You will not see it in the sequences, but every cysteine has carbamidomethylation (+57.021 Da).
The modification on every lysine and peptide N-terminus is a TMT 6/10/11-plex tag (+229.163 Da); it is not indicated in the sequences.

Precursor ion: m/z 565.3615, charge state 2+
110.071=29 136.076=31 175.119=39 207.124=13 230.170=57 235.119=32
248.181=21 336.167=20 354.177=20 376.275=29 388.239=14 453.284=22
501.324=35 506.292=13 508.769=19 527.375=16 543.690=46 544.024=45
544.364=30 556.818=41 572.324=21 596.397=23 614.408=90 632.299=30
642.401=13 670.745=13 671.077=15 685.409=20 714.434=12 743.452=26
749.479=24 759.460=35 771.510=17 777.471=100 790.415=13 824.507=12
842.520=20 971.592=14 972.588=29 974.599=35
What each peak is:
175.119 y1
771.510 y7
642.401 b4
743.452 b5
842.520 b6
824.507 b6-H2O
614.408 a4
230.170 whole tag
Suggested sequence: EVIATVIR [90%]
Mods: only the fixed ones | Calculated mass: 1128.7069 Da | Precursor error: +1.3 ppm | Matched intensity: 24% | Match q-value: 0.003 | Source protein: Proteasome activator complex subunit 4 (PSME4, Q14997) | Residues: 866-873 | Precursor neutral mass: 1128.708 Da

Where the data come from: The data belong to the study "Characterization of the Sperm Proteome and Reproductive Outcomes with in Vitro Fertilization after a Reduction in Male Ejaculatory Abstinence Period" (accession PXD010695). This one is from Homo sapiens. Experimental condition: material: sperm from semen; clinical group: normal. Peptides were generated by digestion with trypsin. MS2 spectra: HCD, acquired on Orbitrap Fusion.